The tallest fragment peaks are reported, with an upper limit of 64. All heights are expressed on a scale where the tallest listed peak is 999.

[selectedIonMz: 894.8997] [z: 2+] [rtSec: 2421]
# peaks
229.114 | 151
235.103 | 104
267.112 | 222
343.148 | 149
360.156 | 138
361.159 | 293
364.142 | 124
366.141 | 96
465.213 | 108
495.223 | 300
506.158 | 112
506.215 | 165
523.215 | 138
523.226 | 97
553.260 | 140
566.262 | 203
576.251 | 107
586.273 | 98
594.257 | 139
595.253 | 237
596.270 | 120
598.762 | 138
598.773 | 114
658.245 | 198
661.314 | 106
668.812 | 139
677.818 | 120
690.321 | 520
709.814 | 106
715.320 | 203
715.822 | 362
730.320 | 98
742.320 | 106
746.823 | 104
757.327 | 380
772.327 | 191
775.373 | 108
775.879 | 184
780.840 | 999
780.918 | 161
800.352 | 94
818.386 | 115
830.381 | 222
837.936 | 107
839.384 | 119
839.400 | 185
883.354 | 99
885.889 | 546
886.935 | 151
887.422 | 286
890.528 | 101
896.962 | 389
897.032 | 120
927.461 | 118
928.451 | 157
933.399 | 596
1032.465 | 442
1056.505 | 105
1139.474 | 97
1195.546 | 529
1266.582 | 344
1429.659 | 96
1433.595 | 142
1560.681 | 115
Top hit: EVMYAYVDQHDFSGK
Posterior probability: 99%
Mods: none
Elemental formula: C80H113N19O26S
Precursor error: +1.3 ppm
Matched intensity: 49%
Backbone bonds with an ion: 10 of 14
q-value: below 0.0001
From protein: Brefeldin A-inhibited guanine nucleotide-exchange protein 1 (ARFGEF1, Q9Y6D6)
Location: 761-775
Neutral mass: 1787.785 Da
Order taken from the database: D11-K15
Ion assignments: 553.260 is y5, 690.321 is y6, 818.386 is y7, 933.399 is y8, 1032.465 is y9, 1195.546 is y10, 1266.582 is y11, 1429.659 is y12, 715.320 is y12(2+), 1560.681 is y13, 780.840 is y13(2+), 830.381 is y14(2+), 229.114 is b2, 360.156 is b3, 523.226 is b4, 594.257 is b5, 757.327 is b6, 772.327 is y13-17(2+), 576.251 is b5-18, 566.262 is a5, 885.889 is prec-18(2+)

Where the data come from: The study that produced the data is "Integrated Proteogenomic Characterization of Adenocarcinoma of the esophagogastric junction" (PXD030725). The analysed material came from Homo sapiens. Recorded for this sample: material: esophagogastric junction tissue. Digested with trypsin. Data were collected on autoflex.